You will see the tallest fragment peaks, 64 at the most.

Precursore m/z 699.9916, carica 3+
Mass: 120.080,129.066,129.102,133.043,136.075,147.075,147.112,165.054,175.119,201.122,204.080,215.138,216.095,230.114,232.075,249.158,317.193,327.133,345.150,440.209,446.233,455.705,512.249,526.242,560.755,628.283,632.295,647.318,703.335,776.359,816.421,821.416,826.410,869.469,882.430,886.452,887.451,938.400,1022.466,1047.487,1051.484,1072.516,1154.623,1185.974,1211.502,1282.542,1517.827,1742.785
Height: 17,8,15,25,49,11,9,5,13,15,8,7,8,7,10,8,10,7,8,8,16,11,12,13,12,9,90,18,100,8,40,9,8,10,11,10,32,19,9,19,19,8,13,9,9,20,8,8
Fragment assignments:
m/z 129.07: int. AG
m/z 133.04: imm. C(cam)
m/z 136.08: imm. Y
m/z 175.12: y1
m/z 204.08: int. C(cam)A-CO
m/z 216.10: int. SQ
m/z 232.08: int. C(cam)A
m/z 317.19: y3
m/z 446.23: y4
m/z 526.24: b9^2
m/z 632.30: y6
m/z 703.34: y7
m/z 816.42: y8
m/z 887.45: y9
m/z 938.40: b8
m/z 1047.49: y10
m/z 1051.48: b9
m/z 1211.50: b10
m/z 1282.54: b11
Proposed sequence: YSTAHSQYLC(cam)ALAGEEAAR
Certainty: very strong
Other candidates: nothing close
Mods: carbamidomethylation on C10
Monoisotopic mass: 2096.9586 Da
Bond coverage: 9 of 18
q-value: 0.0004
Protein match: Rab3 GTPase-activating protein regulatory subunit (rbg-2, Q22670)
Organism: Caenorhabditis elegans
Precursor neutral mass: 2096.953 Da

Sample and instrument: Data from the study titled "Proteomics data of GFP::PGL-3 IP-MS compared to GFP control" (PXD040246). Material from Caenorhabditis elegans was analysed. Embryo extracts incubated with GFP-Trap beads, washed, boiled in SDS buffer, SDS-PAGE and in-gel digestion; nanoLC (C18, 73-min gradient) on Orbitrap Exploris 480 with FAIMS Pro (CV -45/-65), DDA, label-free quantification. Conditions of this sample: material: embryos; treatment: heat stress (26 °C); extract: GFP-Trap immunoprecipitation. Proteolysis was carried out with trypsin. Measured on Orbitrap Exploris 480 (HCD).